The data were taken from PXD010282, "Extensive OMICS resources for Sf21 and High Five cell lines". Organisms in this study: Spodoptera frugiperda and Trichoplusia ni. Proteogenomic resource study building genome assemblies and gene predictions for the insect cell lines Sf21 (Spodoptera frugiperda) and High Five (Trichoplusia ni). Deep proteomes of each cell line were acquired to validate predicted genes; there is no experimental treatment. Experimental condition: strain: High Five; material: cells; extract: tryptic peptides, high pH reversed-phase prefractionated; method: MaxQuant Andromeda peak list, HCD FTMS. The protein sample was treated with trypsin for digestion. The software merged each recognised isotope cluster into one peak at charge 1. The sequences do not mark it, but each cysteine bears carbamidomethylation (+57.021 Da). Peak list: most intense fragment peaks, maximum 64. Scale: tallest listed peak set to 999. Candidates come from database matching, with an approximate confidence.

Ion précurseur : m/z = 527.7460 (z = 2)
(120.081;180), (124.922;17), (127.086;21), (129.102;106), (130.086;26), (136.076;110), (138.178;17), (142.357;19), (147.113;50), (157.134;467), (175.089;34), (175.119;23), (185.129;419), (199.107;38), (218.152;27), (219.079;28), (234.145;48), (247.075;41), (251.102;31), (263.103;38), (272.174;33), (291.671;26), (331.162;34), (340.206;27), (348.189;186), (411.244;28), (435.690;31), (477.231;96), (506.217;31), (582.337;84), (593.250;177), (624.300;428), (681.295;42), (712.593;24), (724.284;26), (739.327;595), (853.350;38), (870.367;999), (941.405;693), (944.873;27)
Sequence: LAMDFENSK [0.99]
Molecular formula: C45H71N11O16S | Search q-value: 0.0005 | Observed mass: 1053.477 Da
Ion assignments: {"F immonium": 120.08, "y1-18": 129.10, "y1-17": 130.09, "y1": 147.11, "a2": 157.13, "b2": 185.13, "int MD-28": 219.08, "y2": 234.15, "int MD": 247.08, "int DF": 263.10, "y3-17": 331.16, "y3": 348.19, "y7^2": 435.69, "y4": 477.23, "y5": 624.30, "y6": 739.33, "y7-17": 853.35, "y7": 870.37, "y8": 941.41}